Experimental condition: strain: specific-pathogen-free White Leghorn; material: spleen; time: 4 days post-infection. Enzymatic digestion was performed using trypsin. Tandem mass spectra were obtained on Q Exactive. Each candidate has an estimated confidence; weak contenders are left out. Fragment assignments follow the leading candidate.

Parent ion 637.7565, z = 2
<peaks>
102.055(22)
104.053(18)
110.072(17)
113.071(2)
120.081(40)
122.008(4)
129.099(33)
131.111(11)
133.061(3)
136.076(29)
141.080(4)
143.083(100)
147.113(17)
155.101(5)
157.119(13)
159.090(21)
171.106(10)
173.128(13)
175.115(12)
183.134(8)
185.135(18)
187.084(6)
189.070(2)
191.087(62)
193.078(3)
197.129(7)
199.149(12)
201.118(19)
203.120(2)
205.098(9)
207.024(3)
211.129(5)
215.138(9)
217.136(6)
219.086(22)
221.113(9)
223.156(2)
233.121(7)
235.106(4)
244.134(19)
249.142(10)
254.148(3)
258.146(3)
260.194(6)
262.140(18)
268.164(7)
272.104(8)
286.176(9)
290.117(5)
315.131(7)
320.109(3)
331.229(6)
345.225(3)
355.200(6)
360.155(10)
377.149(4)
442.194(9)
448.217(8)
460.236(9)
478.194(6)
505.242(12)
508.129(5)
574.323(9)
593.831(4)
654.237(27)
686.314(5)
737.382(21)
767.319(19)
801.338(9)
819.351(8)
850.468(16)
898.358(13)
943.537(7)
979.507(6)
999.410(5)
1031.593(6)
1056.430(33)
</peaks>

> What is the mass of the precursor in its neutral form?
It is 1273.498 Da, since (m/z − 1.00728) × 2 gives that value.

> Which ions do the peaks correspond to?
{"immonium M": 104.053, "y1": 147.113, "immonium W": 159.090, "a2": 191.087, "y2": 262.140, "internal MGT-H2O": 272.104, "internal MGT": 290.117, "internal IC(mmts)G": 320.109, "b4": 377.149, "y3": 448.217, "y4": 505.242, "internal C(mmts)GWD": 508.129, "y5": 654.237, "y6": 767.319, "y7": 898.358, "y8": 999.410, "y9": 1056.430}

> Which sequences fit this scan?
SMGTMIC(mmts)GWDK [99%]

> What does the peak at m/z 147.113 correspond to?
The signal at m/z 147.113 corresponds to y1, namely the last residue (K), charge 1+.

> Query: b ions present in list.
b4.

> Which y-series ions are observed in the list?
y1, y2, y3, y4, y5, y6, y7, y8 and y9.

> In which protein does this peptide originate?
Proteasome subunit beta type-5 (PSMB5, P34065), residues 151 to 161.